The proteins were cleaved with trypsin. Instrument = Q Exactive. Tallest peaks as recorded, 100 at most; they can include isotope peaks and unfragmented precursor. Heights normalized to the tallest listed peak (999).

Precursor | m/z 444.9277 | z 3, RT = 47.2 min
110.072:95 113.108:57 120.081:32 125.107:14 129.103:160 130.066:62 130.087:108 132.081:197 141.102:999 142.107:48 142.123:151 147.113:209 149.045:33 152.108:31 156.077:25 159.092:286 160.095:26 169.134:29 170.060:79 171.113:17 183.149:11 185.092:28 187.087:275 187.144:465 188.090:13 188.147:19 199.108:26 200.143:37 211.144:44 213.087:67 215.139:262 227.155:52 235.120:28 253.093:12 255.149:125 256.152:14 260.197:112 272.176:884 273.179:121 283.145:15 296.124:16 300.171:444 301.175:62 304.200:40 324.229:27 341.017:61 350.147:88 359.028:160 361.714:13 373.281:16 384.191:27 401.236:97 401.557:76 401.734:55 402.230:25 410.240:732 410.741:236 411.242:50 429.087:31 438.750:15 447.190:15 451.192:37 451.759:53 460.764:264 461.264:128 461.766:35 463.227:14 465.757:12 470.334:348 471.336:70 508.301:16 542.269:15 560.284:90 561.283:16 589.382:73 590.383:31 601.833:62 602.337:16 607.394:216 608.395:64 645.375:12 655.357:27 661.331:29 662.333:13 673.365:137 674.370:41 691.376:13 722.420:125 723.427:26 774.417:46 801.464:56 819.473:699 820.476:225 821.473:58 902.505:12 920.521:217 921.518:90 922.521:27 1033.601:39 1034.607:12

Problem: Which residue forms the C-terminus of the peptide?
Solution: That is lysine (K).

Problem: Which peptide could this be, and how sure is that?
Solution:
* LWITPDHPLLK (almost certain)

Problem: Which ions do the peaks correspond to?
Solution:
- a2, 272.176
- y7(2+), 410.240
- y7, 819.473
- y3(2+), 187.144
- b2, 300.171
- y4, 470.334
- imm W, 159.092
- y8(2+), 460.764
- int IT, 215.139
- y7(2+) iso1, 410.741
- y7 iso1, 820.476
- y8, 920.521
- y5, 607.394
- y1, 147.113
- y1-H2O, 129.103
- int PDHPLL, 673.365
- y8(2+) iso1, 461.264
- y6, 722.420
- a2 iso1, 273.179
- y2, 260.197
- y1-NH3, 130.087
- y7-H2O(2+), 401.236
- imm H, 110.072
- int PDHPL, 560.284
- y8 iso1, 921.518
- int PDH, 350.147
- y4 iso1, 471.336
- int PD, 213.087
- y5 iso1, 608.395
- b2 iso1, 301.175
- y10-NH3(2+), 601.833
- y7 iso2, 821.473
- y7-H2O, 801.464
- y7-H2O(2+) iso1, 401.734
- y8-H2O(2+), 451.759
- y4-NH3(2+), 227.155
- y7(2+) iso2, 411.242
- int PL, 211.144
- int PDHPLL iso1, 674.370
- y5(2+), 304.200
- y9, 1033.601
- int TPDH, 451.192
- y8(2+) iso2, 461.766
- int HP, 235.120
- int PD-CO, 185.092
- y8 iso2, 922.521
- int PLL, 324.229
- y6 iso1, 723.427
- imm W iso1, 160.095
- int TP, 199.108
- y7-H2O(2+) iso2, 402.230
- int TP-CO, 171.113
- y3, 373.281
- y10-NH3(2+) iso1, 602.337
- y9-H2O(2+), 508.301
- int PDHPL iso1, 561.283
- int DHPL, 463.227
- y6(2+), 361.714
- y8-H2O, 902.505
- int DH, 253.093
- y9 iso1, 1034.607
- int PL-CO, 183.149

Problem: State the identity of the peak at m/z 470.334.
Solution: m/z 470.334 is due to y4, that is, the last 4 residues (PLLK), charge 1+.

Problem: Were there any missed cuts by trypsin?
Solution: Zero.

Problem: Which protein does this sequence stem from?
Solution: Exoribonuclease 2 (rnb, Q7N4F5), residues 99 to 109.